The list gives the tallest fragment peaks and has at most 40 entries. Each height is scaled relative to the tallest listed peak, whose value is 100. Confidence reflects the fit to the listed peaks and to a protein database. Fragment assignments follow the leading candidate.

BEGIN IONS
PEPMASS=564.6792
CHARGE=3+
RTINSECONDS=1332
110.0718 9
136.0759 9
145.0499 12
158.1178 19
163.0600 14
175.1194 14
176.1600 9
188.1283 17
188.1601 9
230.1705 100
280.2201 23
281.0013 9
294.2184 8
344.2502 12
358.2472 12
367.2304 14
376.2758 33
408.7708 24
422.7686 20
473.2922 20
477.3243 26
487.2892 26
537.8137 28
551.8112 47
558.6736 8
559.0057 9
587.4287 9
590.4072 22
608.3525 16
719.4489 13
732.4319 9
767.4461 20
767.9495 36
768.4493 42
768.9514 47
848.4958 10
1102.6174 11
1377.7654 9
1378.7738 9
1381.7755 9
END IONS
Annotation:
m/z 376.2758: y1+
m/z 477.3243: y2+
m/z 590.4072: y3+
m/z 719.4489: y4+
m/z 848.4958: y5+
m/z 587.4287: b1+
m/z 294.2184: b1++
m/z 358.2472: b2++
m/z 422.7686: b3++
m/z 487.2892: b4++
m/z 1102.6174: b5+
m/z 551.8112: b5++
m/z 608.3525: b6++
m/z 558.6736: prec-H2O+++
m/z 559.0057: prec-NH3+++
m/z 230.1705: intact tag
Top hit: [+229.1629]-K[+229.1629]QEEELTK[+229.1629]
Chance of being right: 99%
Competing matches: none in contention
Modified residues: a TMT 6/10/11-plex tag on the N-terminus, a TMT 6/10/11-plex tag on K1 and a TMT 6/10/11-plex tag on K8
Chemical formula: C66[13C]12H133N14[15N]3O23
Bond coverage: 7 of 7
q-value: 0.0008
Taxon: Mus musculus

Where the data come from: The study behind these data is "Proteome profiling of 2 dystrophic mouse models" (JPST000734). Sample species: Mus musculus. Sample details: strain: C57BL/6 background; material: tibialis anterior muscle; health: mixed: healthy and Duchenne muscular dystrophy models; time: 80 weeks of age; multiplexed genotypes: wild type, mdx, mdx52 (3 mice each); fraction: IEF fraction 72. Proteolysis was carried out with trypsin. Instrument: Q Exactive; fragmentation: HCD.